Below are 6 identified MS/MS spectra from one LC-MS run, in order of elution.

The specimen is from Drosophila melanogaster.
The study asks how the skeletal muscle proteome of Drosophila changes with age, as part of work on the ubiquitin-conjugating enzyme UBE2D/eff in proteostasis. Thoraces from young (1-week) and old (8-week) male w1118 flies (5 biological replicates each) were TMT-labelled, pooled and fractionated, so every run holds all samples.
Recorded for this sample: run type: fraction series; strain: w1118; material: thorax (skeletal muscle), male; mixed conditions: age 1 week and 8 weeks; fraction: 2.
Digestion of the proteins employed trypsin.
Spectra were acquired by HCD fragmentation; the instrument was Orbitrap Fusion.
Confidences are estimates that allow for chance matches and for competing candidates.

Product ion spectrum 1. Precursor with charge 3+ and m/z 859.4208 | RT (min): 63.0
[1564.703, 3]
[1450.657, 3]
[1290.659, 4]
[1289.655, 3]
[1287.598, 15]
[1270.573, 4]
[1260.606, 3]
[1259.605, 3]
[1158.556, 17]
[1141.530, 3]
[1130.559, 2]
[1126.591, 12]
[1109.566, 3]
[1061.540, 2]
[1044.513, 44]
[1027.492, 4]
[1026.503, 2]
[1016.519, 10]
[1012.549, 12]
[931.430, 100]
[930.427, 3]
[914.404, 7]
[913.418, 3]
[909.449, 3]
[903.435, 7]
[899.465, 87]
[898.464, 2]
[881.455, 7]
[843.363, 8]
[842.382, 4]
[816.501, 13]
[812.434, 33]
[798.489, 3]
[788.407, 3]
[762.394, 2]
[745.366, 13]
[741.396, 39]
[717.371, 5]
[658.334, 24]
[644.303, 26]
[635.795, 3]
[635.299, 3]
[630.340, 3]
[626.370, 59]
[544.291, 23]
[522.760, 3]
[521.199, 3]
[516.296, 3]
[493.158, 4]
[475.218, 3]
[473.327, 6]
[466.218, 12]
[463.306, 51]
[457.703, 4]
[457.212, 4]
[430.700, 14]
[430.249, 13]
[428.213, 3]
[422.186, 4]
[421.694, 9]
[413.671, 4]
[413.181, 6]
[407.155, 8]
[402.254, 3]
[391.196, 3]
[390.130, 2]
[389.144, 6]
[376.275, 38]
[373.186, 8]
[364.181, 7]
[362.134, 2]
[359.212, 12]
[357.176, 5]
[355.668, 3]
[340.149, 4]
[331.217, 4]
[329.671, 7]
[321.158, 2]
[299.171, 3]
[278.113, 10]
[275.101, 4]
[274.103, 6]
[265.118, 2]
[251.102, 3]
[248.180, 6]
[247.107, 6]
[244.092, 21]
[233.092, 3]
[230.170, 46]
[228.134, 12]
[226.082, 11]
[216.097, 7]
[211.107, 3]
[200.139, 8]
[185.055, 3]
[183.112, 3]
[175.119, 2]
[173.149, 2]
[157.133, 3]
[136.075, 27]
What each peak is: y1 +K(tmt) (376.275), y2 +S (463.306), y3 +Y (626.370), y4 +D (741.396), y5 +A (812.434), y6 +S (899.465), y7 +I (1012.549), y8 +N (1126.591), y9 +Y (1289.655), b1 +(tmt)-E (359.212), b2 +A (430.249), b3 +N (544.291), b4 +N (658.334), b5 +S (745.366), b7 +DA (931.430), b8 +L (1044.513), b9 +N (1158.556), b10 +E (1287.598), b11 +Y (1450.657), b12 +N (1564.703), y6-H2O (881.455), y8-NH3 (1109.566), b6-H2O (842.382), b6-NH3 (843.363), b7-H2O (913.418), b7-NH3 (914.404), b8-H2O (1026.503), b8-NH3 (1027.492), b9-NH3 (1141.530), b10-NH3 (1270.573), a1 (331.217), a2 (402.254), a3 (516.296), a4 (630.340), a5 (717.371), a7 (903.435), a8 (1016.519), a9 (1130.559), a10 (1259.605), int. LN-CO (200.139), int. NE-CO (216.097), int. NE-H2O (226.082), int. LN (228.134), int. YS-H2O (233.092), int. NE (244.092), int. YS (251.102), int. SDA (274.103), int. YN (278.113), int. ALN (299.171), int. LNE (357.176), int. NEY-H2O (389.144), int. YNI (391.196), int. NEY (407.155), int. ALNE (428.213), int. NEYN (521.199), imm Y (136.075), tag ion (230.170), a10 isotope (1260.606)
Proposed peptides:
#1 (tmt)-EANNSDALNEYNISADYSK(tmt)	0.99
Share of listed intensity explained: 81%
Backbone bonds with an ion: 17 of 18
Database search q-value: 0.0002
Source protein: P120 catenin (p120ctn, Q7PLI0)
Protein positions: 485-503
Observed mass: 2575.241 Da

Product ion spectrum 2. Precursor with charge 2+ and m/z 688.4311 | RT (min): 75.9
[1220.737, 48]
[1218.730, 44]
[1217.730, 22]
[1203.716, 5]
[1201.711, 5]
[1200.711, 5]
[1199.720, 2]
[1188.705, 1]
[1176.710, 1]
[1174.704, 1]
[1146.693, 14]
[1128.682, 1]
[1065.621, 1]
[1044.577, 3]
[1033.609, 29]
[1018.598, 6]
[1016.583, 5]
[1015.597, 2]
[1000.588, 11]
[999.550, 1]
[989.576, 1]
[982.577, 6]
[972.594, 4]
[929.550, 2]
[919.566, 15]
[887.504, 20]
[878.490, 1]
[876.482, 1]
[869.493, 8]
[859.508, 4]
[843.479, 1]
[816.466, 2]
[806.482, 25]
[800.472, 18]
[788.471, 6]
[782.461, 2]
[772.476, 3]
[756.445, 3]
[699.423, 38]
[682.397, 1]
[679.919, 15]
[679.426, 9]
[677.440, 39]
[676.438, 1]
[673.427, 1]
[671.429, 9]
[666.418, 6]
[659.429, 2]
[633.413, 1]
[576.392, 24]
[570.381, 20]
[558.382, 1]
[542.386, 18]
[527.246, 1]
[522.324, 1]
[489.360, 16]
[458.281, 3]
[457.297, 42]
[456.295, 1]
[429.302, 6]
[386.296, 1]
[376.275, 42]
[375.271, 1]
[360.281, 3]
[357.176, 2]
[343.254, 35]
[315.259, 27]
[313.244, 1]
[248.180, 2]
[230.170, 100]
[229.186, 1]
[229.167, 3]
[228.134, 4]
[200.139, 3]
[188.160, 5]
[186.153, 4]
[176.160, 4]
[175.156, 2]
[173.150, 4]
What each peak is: y1 +K(tmt) (376.275), y2 +L (489.360), y3 +S (576.392), y4 +T (677.440), y5 +E (806.482), y6 +L (919.566), y7 +N (1033.609), b1 +(tmt)-L (343.254), b2 +N (457.297), b3 +L (570.381), b4 +E (699.423), b5 +T (800.472), b6 +S (887.504), b7 +L (1000.588), y3-H2O (558.382), y4-H2O (659.429), y5-H2O (788.471), y7-H2O (1015.597), y7-NH3 (1016.583), b4-NH3 (682.397), b5-H2O (782.461), b6-H2O (869.493), b7-H2O (982.577), a1 (315.259), a2 (429.302), a3 (542.386), a4 (671.429), a5 (772.476), a6 (859.508), a7 (972.594), precursor-H2O++ (679.426), precursor-NH3++ (679.919), int. NL-CO (200.139), int. NL (228.134), int. NLE (357.176), tag ion (230.170)
Proposed peptides:
#1 (tmt)-LNLETSLK(tmt)	0.99
Share of listed intensity explained: 73%
Backbone bonds with an ion: 7 of 7
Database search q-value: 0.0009
Source protein: Stretchin-Mlck, isoform U (Strn-Mlck, A0A0B4KG35)
Protein positions: 5539-5546
Observed mass: 1374.848 Da

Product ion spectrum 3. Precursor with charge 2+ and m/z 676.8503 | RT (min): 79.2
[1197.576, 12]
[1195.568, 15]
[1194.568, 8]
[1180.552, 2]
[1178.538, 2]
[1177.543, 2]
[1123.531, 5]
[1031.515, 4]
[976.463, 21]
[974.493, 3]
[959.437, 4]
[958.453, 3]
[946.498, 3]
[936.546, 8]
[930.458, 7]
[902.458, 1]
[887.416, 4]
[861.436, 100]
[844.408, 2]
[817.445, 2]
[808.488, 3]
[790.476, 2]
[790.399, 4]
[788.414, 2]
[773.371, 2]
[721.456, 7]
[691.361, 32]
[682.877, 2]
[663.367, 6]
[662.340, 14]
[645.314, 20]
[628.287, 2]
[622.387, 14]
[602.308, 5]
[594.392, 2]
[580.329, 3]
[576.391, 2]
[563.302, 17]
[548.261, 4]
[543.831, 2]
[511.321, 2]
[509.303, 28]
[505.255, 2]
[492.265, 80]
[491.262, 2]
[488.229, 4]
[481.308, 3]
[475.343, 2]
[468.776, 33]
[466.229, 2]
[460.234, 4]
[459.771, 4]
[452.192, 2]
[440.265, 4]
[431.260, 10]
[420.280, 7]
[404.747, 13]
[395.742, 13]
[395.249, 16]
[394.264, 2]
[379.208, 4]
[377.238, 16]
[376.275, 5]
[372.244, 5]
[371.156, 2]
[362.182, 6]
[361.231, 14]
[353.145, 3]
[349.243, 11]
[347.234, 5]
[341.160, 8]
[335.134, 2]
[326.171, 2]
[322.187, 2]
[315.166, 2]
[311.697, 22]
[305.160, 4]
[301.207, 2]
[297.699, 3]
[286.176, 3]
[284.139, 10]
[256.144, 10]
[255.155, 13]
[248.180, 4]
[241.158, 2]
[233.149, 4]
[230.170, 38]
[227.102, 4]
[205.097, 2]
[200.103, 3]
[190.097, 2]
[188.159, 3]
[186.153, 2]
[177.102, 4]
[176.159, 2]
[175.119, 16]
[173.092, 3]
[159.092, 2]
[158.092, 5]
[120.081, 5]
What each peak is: y1 +R (175.119), y2 +F (322.187), y3 +G (379.208), y5 +PW (662.340), y6 +Q (790.399), y7 +A (861.436), y8 +D (976.463), b1 +(tmt)-F (377.238), b2 +D (492.265), b3 +A (563.302), b4 +Q (691.361), b5 +P (788.414), b6 +W (974.493), b7 +G (1031.515), y1-NH3 (158.092), y2-NH3 (305.160), y3-NH3 (362.182), y4-NH3 (548.261), y5-NH3 (645.314), y6-NH3 (773.371), y7-NH3 (844.408), y8-H2O (958.453), y8-NH3 (959.437), a1 (349.243), a4 (663.367), a6 (946.498), int. GF-CO (177.102), int. AQ (200.103), int. GF (205.097), int. PW-CO (256.144), int. PW (284.139), int. PWG (341.160), int. PWGF (488.229), imm F (120.081), imm W (159.092), tag ion (230.170)
Proposed peptides:
#1 (tmt)-FDAQPWGFR	0.99
Share of listed intensity explained: 56%
Backbone bonds with an ion: 8 of 8
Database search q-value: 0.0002
Source protein: PDZ and LIM domain protein Zasp (Zasp52, A1ZA47)
Protein positions: 14-22
Observed mass: 1351.686 Da

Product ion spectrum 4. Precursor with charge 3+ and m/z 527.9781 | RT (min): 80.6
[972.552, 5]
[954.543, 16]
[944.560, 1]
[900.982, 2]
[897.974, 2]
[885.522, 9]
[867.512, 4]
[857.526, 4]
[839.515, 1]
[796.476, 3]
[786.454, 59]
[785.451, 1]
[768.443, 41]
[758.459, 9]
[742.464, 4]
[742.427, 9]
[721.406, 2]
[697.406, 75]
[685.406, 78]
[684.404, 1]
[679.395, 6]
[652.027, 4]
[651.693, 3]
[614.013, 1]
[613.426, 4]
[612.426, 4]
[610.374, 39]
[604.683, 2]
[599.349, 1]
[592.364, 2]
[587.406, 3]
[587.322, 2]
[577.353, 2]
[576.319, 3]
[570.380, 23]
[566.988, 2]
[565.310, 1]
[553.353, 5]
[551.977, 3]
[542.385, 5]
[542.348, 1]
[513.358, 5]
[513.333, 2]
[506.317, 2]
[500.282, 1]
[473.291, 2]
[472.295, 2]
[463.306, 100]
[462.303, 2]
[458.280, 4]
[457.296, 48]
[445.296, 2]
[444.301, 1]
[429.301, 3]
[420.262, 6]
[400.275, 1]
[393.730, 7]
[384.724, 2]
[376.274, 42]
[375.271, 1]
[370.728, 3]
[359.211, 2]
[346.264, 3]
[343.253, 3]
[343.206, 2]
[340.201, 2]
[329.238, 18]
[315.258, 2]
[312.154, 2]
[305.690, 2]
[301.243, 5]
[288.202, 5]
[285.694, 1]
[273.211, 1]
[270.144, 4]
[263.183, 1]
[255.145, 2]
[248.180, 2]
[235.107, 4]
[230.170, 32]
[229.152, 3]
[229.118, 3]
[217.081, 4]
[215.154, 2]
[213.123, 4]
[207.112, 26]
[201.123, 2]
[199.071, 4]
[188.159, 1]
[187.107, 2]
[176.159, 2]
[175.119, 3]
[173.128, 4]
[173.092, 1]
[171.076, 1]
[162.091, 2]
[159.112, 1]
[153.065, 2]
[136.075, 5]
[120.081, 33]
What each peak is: y1 +K(tmt) (376.274), y2 +S (463.306), y3 +F (610.374), y3++ (305.690), y4 +S (697.406), y5 +V (796.476), b1 +(tmt)-V (329.238), b2 +Q (457.296), b3 +L (570.380), b4 +D (685.406), b5 +T (786.454), b6 +V (885.522), b7 +S (972.552), y2-H2O (445.296), y3-H2O (592.364), y4-H2O (679.395), y4-H2O++ (340.201), b3-NH3 (553.353), b5-H2O (768.443), b6-H2O (867.512), b7-H2O (954.543), a1 (301.243), a2 (429.301), a3 (542.385), a5 (758.459), a6 (857.526), a7 (944.560), int. VS-CO (159.112), int. TV-CO (173.128), int. VS (187.107), int. DT-H2O (199.071), int. TV (201.123), int. SF-CO (207.112), int. DT (217.081), int. LD (229.118), int. SF (235.107), imm F (120.081), tag ion (230.170)
Proposed peptides:
#1 (tmt)-VQLDTVSFSK(tmt)	0.99
Share of listed intensity explained: 82%
Backbone bonds with an ion: 9 of 9
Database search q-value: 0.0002
Source protein: Paramyosin, long form (Prm, P35415)
Protein positions: 225-234
Observed mass: 1580.912 Da

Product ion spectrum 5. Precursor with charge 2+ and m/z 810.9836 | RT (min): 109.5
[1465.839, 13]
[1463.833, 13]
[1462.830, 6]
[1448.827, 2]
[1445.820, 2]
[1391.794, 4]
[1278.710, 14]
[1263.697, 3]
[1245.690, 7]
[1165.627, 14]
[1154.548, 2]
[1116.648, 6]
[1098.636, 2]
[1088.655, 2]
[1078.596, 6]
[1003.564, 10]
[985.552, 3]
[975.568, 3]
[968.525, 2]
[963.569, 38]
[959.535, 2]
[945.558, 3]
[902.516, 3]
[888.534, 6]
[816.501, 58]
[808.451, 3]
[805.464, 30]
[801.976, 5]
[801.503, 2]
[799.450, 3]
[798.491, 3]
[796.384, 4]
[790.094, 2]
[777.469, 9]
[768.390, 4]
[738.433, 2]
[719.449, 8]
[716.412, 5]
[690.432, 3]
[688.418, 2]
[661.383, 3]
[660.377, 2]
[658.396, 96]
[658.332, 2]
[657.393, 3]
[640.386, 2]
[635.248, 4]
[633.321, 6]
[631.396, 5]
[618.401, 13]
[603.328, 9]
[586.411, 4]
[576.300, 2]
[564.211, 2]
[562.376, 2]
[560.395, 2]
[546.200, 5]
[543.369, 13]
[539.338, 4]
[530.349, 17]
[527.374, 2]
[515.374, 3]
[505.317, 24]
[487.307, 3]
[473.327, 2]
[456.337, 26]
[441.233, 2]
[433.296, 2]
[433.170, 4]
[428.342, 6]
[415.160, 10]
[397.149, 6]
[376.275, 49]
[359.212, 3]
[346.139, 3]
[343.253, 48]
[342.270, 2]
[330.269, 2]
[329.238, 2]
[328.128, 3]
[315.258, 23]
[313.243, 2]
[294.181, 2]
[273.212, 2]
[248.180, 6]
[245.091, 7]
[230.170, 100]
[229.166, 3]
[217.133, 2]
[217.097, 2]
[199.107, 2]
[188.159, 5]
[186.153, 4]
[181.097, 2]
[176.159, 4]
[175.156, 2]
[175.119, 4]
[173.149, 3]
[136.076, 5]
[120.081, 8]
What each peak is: y1 +K(tmt) (376.275), y2 +E (505.317), y3 +I (618.401), y4 +T (719.449), y5 +P (816.501), y6 +F (963.569), y7 +D (1078.596), y8 +S (1165.627), y9 +L (1278.710), b1 +(tmt)-L (343.253), b2 +L (456.337), b3 +S (543.369), b4 +D (658.396), b5 +F (805.464), b6 +P (902.516), b7 +T (1003.564), b8 +I (1116.648), b9 +E (1245.690), y2-H2O (487.307), y5-H2O (798.491), y6-H2O (945.558), b4-H2O (640.386), b7-H2O (985.552), b8-H2O (1098.636), a1 (315.258), a2 (428.342), a3 (515.374), a5 (777.469), a7 (975.568), a8 (1088.655), precursor-H2O++ (801.976), int. PT-H2O (181.097), int. PT (199.107), int. PTIE (441.233), imm F (120.081), tag ion (230.170)
Proposed peptides:
#1 (tmt)-LLSDFPTIEK(tmt)	0.99
Share of listed intensity explained: 72%
Backbone bonds with an ion: 9 of 9
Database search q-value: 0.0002
Observed mass: 1619.953 Da

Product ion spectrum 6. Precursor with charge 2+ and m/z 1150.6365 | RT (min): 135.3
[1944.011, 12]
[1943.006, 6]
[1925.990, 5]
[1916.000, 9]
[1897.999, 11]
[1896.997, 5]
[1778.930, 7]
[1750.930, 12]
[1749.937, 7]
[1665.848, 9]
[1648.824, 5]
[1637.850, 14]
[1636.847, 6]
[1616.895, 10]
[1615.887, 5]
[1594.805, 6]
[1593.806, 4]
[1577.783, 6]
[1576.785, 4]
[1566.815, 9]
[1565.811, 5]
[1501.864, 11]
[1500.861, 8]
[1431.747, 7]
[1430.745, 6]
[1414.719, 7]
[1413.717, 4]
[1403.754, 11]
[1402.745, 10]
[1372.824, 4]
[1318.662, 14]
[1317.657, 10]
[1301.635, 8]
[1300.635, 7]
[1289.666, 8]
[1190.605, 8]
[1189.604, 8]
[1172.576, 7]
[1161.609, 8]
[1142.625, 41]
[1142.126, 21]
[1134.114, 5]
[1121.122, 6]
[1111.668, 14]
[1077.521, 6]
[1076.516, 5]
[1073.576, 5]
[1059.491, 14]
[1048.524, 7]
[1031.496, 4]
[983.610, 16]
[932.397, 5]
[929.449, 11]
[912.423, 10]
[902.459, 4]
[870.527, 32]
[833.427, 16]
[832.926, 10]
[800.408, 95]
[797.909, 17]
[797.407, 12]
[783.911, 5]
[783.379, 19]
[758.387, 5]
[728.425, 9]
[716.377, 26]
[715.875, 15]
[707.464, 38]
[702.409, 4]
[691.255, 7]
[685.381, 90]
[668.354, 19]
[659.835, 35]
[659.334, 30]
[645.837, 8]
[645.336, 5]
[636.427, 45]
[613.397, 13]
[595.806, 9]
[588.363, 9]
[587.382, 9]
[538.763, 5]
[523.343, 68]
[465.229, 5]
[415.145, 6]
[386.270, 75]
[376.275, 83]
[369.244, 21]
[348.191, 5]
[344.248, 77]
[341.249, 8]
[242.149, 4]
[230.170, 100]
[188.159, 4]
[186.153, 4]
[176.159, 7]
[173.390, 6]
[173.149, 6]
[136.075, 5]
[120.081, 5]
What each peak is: y1 +K(tmt) (376.275), y2 +F (523.343), y3 +L (636.427), y4 +A (707.464), y5 +Y (870.527), y6 +L (983.610), y7 +Q (1111.668), y10 +EFL (1500.861), y11 +D (1615.887), b1 +(tmt)-R (386.270), b4 +PSD (685.381), b5 +D (800.408), b6 +E (929.449), b7 +F (1076.516), b7++ (538.763), b8 +L (1189.604), b9 +Q (1317.657), b9++ (659.334), b10 +L (1430.745), b10++ (715.875), b11 +Y (1593.806), b11++ (797.407), b12++ +A (832.926), y14-H2O (1896.997), b4-NH3 (668.354), b5-NH3 (783.379), b6-NH3 (912.423), b7-NH3 (1059.491), b8-NH3 (1172.576), b9-NH3 (1300.635), b10-NH3 (1413.717), b11-NH3 (1576.785), a7 (1048.524), a8 (1161.609), a9 (1289.666), a10 (1402.745), a11 (1565.811), precursor-NH3++ (1142.126), int. LQ (242.149), int. LYA (348.191), int. PSDD (415.145), int. PSDDEF (691.255), imm F (120.081), imm Y (136.075), tag ion (230.170), b9++ isotope (659.835), b11++ isotope (797.909), b12++ isotope (833.427), b7 isotope (1077.521), precursor-NH3++ isotope (1142.625), b8 isotope (1190.605), b9-NH3 isotope (1301.635), b9 isotope (1318.662), a10 isotope (1403.754), b10-NH3 isotope (1414.719), b10 isotope (1431.747), y10 isotope (1501.864), b11-NH3 isotope (1577.783), b11 isotope (1594.805), y11 isotope (1616.895), y14-H2O isotope (1897.999)
Proposed peptides:
#1 (tmt)-RPSDDEFLQLYALFK(tmt)	0.99
Share of listed intensity explained: 76%
Backbone bonds with an ion: 12 of 14
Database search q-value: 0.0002
Source protein: Acyl-CoA-binding protein homolog (Acbp2, P42281)
Protein positions: 19-33
Observed mass: 2299.258 Da